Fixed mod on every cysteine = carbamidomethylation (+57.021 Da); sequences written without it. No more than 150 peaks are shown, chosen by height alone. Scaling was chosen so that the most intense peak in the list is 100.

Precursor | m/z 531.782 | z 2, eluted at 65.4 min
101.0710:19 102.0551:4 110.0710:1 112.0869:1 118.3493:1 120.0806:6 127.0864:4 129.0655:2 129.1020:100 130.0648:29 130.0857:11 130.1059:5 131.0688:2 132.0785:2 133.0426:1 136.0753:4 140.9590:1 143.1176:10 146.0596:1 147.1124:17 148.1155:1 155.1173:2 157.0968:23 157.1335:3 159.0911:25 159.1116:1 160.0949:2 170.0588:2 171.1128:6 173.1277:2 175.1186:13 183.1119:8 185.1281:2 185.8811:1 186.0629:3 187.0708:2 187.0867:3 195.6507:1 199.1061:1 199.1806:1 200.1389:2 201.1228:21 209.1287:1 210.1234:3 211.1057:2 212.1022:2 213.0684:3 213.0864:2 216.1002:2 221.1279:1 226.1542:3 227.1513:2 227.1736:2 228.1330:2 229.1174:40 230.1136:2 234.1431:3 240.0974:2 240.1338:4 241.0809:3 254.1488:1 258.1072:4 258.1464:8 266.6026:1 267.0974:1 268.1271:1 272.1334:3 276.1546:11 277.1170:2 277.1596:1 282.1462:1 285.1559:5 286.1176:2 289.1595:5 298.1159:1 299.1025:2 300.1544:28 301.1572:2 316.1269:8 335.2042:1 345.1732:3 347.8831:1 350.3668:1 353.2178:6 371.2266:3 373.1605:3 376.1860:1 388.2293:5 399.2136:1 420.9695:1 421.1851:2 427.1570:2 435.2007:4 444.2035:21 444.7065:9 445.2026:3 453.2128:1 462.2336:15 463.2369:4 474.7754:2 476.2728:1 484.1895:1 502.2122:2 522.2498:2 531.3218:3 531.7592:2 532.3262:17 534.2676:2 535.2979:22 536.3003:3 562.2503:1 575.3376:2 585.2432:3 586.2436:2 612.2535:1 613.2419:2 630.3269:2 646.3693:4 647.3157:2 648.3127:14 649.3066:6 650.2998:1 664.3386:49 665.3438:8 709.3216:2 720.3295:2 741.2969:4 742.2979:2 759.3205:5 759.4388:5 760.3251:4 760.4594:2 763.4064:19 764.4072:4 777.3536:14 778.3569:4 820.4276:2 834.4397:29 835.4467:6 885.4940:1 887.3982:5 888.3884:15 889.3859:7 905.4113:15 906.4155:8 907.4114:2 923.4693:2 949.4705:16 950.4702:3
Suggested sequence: LDAVEFVNR (99%)
Modifications: none
Matched intensity: 32%
Backbone bonds with an ion: 8 of 8
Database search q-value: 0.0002
Residues whose order the peaks leave open: none
Labelled peaks: 175.1186 y1 | 289.1595 y2 | 388.2293 y3 | 535.2979 y4 | 664.3386 y5 | 763.4064 y6 | 834.4397 y7 | 949.4705 y8 | 229.1174 b2 | 300.1544 b3 | 272.1334 y2-17 | 647.3157 y5-17 | 211.1057 b2-18 | 282.1462 b3-18 | 201.1228 a2 | 376.1860 internal VEF | 102.0551 immonium E | 112.0869 immonium R-17 | 120.0806 immonium F | 301.1572 b3+i | 536.3003 y4+i | 665.3438 y5+i | 764.4072 y6+i | 835.4467 y7+i | 950.4702 y8+i

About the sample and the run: The sample was taken from Marchantia polymorpha. Sample conditions: run type: fraction series; material: thallus with rhizoids; pooled conditions: Tak-1, Tak-2, Mpfer-1, Mpmri-1; extract: strong cation exchange fractionation; fraction: SCX fraction 7. The digesting enzyme was trypsin. Fragment spectra were generated by HCD and measured on Q Exactive Plus.